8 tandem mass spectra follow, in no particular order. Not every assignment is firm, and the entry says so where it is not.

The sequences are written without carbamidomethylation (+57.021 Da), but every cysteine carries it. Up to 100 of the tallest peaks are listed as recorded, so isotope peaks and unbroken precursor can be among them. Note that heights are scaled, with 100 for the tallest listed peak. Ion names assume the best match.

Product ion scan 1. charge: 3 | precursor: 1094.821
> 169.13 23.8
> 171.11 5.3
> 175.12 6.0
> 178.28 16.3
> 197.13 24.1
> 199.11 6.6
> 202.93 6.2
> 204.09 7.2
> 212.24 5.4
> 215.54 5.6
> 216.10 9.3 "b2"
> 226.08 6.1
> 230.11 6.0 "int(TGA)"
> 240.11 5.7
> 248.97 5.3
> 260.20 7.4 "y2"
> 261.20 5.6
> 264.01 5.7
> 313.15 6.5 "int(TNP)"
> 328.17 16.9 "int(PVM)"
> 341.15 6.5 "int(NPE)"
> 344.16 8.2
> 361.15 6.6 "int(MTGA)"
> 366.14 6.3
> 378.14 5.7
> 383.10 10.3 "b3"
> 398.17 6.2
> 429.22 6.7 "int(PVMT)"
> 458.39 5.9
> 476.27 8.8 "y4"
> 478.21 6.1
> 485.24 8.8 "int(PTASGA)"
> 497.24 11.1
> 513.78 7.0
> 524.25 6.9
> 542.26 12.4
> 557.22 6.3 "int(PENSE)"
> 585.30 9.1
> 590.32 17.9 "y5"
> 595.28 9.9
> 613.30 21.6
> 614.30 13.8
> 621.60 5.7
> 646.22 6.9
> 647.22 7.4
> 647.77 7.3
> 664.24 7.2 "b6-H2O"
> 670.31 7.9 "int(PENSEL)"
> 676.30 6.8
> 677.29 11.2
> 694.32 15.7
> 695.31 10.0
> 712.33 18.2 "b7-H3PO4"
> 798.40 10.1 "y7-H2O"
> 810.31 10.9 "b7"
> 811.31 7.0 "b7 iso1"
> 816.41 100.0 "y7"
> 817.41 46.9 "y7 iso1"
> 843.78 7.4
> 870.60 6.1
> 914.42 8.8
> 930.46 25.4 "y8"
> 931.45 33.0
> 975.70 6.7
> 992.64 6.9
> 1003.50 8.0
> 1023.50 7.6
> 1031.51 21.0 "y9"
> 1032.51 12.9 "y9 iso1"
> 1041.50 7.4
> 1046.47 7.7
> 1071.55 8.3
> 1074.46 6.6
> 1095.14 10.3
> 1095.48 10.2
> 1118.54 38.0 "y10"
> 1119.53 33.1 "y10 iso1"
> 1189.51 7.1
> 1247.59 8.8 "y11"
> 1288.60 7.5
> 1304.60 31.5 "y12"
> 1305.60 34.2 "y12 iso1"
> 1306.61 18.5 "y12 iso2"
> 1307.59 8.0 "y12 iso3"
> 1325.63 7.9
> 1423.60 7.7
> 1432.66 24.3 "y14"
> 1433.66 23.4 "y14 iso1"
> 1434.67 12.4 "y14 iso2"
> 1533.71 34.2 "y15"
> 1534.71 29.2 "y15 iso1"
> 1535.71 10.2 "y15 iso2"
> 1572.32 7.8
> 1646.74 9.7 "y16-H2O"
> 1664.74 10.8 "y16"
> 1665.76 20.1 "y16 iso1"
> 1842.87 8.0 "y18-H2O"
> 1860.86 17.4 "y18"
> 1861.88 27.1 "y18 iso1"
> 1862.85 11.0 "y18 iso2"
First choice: NTS[Phospho]PTTQPTASGAGAPVMTGAGESTNPENSELK 90%
Mods: phosphorylation on S3
Chemical formula: C130H213N38O57PS
Bond coverage: 16 of 32
Precursor neutral mass: 3281.441 Da

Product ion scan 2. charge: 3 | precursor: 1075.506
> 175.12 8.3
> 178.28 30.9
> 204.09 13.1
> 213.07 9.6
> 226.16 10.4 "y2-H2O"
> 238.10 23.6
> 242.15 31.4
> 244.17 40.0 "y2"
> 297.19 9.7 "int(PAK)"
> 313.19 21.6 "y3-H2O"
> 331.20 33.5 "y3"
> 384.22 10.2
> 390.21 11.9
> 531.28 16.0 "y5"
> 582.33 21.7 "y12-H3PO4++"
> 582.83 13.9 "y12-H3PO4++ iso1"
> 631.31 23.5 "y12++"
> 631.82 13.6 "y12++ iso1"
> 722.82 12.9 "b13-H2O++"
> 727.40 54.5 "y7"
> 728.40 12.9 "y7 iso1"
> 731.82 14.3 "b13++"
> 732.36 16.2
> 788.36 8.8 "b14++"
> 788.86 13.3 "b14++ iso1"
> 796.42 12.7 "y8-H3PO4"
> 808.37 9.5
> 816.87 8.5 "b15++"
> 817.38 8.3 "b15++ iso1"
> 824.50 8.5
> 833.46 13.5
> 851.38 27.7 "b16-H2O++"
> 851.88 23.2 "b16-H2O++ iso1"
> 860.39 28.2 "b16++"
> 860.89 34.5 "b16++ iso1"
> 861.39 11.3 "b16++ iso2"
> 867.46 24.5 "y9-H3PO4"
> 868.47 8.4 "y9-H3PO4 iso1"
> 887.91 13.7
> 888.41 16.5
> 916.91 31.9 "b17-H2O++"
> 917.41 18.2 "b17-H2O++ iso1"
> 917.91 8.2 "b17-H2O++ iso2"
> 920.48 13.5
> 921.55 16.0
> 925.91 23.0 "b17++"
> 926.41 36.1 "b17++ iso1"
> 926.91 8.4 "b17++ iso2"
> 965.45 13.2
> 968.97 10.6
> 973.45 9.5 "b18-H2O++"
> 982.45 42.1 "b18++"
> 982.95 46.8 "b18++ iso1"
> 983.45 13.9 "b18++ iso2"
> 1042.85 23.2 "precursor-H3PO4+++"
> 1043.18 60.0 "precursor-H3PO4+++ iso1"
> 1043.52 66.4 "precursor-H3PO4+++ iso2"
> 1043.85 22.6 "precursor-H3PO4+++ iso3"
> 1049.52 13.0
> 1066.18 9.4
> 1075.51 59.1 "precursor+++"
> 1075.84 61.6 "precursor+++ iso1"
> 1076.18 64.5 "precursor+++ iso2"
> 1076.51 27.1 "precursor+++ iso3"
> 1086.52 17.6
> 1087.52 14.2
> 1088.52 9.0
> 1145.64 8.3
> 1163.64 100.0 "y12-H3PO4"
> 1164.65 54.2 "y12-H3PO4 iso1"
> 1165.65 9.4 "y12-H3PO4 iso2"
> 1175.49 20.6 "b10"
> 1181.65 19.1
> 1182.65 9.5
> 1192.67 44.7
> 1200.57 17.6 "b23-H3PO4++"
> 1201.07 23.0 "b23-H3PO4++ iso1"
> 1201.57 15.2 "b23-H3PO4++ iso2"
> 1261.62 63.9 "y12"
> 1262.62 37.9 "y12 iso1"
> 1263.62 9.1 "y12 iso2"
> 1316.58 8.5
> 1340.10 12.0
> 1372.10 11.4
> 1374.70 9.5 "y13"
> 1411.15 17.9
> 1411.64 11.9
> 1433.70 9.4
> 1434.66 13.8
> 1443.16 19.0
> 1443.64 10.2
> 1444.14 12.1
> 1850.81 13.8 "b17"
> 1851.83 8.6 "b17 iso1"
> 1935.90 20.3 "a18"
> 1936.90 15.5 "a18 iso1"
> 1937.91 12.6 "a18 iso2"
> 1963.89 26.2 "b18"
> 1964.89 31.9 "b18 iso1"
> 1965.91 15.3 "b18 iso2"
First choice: KADSEEERDDVSTLGSMLPAKAS[Phospho]PVAESPK 99%
Mods: phosphorylation on S23
Chemical formula: C131H219N36O54PS
Bond coverage: 11 of 29
Precursor neutral mass: 3223.496 Da

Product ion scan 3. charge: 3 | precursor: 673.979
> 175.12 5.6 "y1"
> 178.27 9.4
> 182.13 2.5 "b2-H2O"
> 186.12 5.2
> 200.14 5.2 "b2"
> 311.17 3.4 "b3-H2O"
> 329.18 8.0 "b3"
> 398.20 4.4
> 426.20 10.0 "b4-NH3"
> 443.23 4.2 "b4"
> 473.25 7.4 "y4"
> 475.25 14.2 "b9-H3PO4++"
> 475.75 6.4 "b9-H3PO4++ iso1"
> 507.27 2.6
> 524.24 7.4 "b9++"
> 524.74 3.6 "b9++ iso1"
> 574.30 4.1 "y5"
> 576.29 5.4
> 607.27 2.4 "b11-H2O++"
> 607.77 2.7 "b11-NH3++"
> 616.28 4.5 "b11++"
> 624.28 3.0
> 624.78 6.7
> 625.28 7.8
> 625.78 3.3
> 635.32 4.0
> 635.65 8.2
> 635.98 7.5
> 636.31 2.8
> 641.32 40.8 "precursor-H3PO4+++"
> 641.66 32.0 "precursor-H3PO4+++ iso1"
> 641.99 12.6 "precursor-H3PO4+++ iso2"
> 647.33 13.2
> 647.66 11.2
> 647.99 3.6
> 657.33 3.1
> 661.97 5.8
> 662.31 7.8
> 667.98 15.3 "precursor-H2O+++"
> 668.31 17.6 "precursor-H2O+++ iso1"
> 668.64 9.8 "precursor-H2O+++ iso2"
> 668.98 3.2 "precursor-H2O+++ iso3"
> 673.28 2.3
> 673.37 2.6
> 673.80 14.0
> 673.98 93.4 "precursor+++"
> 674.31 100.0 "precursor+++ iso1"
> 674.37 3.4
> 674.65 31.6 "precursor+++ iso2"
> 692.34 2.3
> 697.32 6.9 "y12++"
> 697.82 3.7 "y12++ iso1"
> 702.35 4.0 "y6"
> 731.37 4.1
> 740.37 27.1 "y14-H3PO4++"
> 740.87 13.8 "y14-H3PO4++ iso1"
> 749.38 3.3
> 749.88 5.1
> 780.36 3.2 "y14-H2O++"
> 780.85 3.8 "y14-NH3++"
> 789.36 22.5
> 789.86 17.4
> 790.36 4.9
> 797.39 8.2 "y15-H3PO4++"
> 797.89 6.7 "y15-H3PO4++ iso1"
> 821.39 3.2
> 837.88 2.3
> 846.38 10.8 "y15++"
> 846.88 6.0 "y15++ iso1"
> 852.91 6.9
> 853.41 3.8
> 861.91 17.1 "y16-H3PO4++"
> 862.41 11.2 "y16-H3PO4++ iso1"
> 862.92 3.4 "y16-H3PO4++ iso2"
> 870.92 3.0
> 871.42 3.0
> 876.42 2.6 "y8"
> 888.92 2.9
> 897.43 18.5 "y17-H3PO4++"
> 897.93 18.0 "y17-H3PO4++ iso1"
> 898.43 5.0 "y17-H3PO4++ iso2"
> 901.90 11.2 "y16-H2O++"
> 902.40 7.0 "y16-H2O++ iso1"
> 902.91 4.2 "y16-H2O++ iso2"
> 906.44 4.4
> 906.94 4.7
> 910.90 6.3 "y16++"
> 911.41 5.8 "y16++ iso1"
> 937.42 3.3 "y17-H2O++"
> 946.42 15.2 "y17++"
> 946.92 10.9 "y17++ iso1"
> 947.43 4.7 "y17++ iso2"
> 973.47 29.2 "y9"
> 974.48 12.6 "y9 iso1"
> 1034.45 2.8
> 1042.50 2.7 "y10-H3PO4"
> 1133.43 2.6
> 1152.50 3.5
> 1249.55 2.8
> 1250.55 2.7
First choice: KAENPSPRS[Phospho]PSSQTPNSR 98%
Mods: phosphorylation on S9
Chemical formula: C78H131N28O33P
Bond coverage: 12 of 17
Precursor neutral mass: 2018.915 Da

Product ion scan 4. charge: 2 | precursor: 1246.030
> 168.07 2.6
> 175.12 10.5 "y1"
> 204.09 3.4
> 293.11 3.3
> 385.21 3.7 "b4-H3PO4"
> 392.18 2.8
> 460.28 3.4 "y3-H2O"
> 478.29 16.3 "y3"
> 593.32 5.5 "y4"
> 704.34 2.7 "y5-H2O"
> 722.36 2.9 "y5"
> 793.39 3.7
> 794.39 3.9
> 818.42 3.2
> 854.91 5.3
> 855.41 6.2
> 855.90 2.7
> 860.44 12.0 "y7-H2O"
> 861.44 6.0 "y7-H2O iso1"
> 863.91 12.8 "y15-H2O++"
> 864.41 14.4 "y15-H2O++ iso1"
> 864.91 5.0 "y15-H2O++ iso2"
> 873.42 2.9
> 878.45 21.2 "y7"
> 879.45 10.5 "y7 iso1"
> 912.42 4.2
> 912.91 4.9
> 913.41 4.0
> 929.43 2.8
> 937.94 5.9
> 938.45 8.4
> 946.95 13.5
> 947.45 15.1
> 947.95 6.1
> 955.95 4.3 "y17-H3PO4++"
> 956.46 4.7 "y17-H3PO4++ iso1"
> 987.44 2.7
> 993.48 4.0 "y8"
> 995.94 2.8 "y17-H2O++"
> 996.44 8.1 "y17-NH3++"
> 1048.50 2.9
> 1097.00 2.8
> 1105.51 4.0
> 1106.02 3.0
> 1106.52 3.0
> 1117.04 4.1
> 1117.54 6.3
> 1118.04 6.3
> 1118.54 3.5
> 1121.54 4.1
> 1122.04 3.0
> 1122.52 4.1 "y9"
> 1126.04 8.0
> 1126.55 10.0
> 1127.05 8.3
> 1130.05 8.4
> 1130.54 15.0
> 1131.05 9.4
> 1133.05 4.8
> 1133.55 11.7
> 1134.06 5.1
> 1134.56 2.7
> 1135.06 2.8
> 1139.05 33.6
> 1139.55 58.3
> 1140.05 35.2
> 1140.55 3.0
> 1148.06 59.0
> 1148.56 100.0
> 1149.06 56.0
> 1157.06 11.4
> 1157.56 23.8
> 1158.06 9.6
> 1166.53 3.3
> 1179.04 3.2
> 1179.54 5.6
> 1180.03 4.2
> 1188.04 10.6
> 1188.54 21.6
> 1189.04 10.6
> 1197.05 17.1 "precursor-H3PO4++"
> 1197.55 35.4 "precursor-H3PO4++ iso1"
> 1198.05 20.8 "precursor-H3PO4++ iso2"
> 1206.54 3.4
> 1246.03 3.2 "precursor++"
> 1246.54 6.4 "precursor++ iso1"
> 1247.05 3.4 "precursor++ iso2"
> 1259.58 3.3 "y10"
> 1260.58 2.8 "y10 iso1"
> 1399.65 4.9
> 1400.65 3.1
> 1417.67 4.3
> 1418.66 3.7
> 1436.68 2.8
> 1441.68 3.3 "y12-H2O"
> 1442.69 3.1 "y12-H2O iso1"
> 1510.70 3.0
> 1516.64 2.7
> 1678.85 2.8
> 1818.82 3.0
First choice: LSTT[Phospho]PS[Phospho]PTSSLHEDGVEDFRR 25% / LSTTPS[Phospho]PTSS[Phospho]LHEDGVEDFRR 15% / LS[Phospho]TTPS[Phospho]PTSSLHEDGVEDFRR 15% / LSTT[Phospho]PSPTSS[Phospho]LHEDGVEDFRR 10% / none of these 35%
Too few site-determining ions to place the modification firmly.
Precursor neutral mass: 2490.045 Da

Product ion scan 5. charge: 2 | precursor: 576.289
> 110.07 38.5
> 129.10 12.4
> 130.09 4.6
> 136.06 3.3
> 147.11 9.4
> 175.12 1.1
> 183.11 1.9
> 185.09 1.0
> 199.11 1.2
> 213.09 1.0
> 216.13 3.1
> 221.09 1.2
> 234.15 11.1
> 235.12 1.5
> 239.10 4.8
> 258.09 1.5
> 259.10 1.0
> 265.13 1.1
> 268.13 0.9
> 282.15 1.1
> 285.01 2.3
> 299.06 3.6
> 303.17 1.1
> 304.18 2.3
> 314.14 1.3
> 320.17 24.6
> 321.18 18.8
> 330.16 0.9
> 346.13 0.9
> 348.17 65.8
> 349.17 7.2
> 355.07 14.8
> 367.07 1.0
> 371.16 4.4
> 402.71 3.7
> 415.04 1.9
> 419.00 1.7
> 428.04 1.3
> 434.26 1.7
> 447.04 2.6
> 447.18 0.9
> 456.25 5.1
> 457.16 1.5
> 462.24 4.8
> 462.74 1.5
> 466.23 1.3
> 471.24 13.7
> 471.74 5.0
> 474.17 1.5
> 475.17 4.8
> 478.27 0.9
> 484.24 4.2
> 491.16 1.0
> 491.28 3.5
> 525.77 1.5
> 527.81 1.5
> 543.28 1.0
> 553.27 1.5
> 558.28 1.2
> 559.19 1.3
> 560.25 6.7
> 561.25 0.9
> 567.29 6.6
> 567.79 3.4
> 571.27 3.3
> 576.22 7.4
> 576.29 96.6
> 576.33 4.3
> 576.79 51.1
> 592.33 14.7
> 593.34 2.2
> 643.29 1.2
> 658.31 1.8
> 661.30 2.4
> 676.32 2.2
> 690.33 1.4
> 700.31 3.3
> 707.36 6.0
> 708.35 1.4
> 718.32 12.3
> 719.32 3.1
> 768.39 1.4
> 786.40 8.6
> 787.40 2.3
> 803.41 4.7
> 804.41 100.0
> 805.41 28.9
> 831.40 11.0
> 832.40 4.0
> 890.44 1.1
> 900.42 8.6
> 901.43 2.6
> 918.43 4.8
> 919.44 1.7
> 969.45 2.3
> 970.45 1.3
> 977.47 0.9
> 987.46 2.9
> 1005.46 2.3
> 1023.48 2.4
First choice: none found
Precursor neutral mass: 1150.563 Da

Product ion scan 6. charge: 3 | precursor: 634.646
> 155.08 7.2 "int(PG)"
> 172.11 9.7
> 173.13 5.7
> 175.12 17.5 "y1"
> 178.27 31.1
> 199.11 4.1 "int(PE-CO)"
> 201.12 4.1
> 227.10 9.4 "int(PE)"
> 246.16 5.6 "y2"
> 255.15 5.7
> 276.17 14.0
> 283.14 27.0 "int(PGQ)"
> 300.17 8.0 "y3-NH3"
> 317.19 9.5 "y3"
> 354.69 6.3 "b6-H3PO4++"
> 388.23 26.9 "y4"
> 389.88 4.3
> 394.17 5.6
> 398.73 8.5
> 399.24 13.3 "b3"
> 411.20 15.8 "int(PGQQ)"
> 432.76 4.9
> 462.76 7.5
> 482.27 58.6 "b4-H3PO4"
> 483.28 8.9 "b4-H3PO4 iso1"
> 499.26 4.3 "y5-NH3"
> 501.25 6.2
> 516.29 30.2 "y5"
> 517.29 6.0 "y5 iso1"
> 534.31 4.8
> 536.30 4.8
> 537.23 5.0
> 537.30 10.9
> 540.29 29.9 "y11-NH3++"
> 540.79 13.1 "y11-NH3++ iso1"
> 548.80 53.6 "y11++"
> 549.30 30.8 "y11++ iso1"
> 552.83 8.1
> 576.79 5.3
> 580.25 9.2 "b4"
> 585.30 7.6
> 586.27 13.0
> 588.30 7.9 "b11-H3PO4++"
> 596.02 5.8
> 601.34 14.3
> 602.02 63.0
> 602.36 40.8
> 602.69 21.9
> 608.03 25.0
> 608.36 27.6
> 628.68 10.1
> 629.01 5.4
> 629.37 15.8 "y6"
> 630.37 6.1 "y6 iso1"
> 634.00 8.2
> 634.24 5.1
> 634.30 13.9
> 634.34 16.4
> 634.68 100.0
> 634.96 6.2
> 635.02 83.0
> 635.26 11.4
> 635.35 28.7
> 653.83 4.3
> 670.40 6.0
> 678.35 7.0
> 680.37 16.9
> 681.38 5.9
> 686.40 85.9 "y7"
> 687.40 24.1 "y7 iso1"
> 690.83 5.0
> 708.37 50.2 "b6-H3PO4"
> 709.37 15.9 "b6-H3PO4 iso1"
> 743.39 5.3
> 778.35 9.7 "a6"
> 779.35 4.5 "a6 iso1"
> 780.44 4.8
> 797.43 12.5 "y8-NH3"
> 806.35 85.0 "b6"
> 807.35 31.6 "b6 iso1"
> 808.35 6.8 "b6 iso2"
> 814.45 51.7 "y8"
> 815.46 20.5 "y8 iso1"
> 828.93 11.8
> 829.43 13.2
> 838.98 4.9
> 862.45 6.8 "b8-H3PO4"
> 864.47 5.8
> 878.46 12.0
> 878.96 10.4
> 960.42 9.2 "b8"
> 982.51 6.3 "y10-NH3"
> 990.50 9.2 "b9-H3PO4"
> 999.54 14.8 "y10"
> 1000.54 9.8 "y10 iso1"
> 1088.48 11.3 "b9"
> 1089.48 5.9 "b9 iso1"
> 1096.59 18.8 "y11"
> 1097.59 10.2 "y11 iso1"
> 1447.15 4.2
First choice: RLET[Phospho]PEPGQQGLQAAAR 99%
Mods: phosphorylation on T4
Chemical formula: C76H129N26O29P
Bond coverage: 13 of 16
Precursor neutral mass: 1900.916 Da

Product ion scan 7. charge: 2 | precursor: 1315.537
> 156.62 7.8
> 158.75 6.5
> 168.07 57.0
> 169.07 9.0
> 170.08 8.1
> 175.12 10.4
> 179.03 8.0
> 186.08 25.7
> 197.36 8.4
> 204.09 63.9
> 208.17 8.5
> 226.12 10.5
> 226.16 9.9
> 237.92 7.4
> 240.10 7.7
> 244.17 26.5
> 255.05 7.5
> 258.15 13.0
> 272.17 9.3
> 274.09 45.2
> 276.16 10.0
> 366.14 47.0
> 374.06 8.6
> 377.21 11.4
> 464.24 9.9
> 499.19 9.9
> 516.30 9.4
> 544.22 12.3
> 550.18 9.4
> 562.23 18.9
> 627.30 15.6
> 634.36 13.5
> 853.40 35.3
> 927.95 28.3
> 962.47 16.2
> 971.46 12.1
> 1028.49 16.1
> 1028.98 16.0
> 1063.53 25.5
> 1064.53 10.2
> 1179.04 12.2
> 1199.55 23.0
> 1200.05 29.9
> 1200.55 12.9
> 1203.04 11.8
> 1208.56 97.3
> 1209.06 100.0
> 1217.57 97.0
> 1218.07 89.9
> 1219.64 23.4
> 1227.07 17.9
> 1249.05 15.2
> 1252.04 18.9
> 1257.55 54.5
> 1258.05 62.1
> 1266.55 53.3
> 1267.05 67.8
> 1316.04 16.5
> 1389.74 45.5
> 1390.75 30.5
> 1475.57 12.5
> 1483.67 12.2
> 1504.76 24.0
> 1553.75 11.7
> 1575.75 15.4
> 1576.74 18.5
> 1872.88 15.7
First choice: unassigned
Precursor neutral mass: 2629.059 Da

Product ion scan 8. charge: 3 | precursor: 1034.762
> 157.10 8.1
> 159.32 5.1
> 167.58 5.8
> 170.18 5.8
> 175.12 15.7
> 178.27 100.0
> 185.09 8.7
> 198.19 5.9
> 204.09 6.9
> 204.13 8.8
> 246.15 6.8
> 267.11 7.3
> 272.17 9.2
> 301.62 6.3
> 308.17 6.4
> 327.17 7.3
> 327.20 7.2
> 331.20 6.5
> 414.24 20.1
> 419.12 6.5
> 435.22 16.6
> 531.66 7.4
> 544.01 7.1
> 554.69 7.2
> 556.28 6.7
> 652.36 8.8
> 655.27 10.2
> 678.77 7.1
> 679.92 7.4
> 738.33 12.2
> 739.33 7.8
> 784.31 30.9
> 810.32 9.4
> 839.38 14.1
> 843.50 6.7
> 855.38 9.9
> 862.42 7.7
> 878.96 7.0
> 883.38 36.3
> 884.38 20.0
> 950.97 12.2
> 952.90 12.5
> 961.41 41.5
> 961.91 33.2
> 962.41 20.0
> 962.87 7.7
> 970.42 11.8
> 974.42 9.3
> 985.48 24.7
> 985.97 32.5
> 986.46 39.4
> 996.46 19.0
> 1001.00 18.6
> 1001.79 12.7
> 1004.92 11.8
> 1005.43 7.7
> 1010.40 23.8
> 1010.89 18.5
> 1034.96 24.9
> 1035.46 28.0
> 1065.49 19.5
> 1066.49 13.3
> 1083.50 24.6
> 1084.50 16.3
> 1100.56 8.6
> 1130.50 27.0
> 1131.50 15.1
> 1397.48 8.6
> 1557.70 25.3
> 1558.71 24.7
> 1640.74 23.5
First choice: unidentified
Precursor neutral mass: 3101.264 Da

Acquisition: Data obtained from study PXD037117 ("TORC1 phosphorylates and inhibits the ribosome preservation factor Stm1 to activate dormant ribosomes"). Organisms in this study: Saccharomyces cerevisiae and Homo sapiens. Mass spectrometer: Orbitrap Fusion Lumos.